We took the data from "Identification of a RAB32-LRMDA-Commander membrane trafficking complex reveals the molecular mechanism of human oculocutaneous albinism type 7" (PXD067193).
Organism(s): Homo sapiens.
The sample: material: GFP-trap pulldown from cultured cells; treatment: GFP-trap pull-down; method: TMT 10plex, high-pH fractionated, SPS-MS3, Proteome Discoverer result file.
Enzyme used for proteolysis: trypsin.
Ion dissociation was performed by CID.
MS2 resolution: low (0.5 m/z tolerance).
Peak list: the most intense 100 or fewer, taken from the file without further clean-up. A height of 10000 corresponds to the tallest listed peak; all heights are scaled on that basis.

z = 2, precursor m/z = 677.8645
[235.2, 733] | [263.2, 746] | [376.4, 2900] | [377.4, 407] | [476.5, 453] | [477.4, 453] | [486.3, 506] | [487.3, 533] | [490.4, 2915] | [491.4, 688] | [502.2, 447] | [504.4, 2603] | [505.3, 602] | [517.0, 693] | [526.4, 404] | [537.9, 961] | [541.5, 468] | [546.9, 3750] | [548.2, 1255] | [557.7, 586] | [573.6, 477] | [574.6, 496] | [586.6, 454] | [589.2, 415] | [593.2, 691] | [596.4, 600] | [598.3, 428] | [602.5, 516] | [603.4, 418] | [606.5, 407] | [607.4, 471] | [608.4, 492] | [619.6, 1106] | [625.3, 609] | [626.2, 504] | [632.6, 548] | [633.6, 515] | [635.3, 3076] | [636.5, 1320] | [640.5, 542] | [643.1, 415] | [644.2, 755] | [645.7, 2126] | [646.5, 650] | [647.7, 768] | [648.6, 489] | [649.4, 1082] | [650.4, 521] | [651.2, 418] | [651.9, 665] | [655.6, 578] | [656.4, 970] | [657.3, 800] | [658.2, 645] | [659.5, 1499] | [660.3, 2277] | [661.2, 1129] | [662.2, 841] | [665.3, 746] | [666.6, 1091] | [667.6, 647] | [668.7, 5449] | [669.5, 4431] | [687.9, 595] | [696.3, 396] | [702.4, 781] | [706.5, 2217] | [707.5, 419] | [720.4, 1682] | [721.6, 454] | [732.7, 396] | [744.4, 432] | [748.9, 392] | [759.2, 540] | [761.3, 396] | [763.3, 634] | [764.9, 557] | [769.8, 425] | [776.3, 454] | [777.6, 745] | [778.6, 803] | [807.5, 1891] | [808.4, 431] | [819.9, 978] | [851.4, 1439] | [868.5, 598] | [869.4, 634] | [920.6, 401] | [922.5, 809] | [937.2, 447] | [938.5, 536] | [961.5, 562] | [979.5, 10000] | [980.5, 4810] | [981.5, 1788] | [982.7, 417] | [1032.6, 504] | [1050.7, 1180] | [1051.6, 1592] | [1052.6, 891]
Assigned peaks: 376.4 is y1, 504.4 is y2, 635.3 is y3, 706.5 is y4, 807.5 is y5, 922.5 is y6, 979.5 is y7, 490.4 is y7(2+), 546.9 is y8(2+), 263.2 is b2, 548.2 is b5, 649.4 is b6, 720.4 is b7, 851.4 is b8, 702.4 is b7-18, 235.2 is a2, 668.7 is prec-18(2+), 377.4 is y1+i, 505.3 is y2+i, 636.5 is y3+i, 650.4 is b6+i, 707.5 is y4+i, 808.4 is y5+i, 980.5 is y7+i
Top candidate: YVLGDTAMQK(tmt), probability 99%
Theoretical neutral mass: 1353.7165 Da
Matched intensity: 48%
Bond coverage: 8 of 9
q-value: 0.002
Source protein: Ubiquitin-like modifier-activating enzyme 6 (UBA6, A0AVT1)
Location: 49-58
Species: Homo sapiens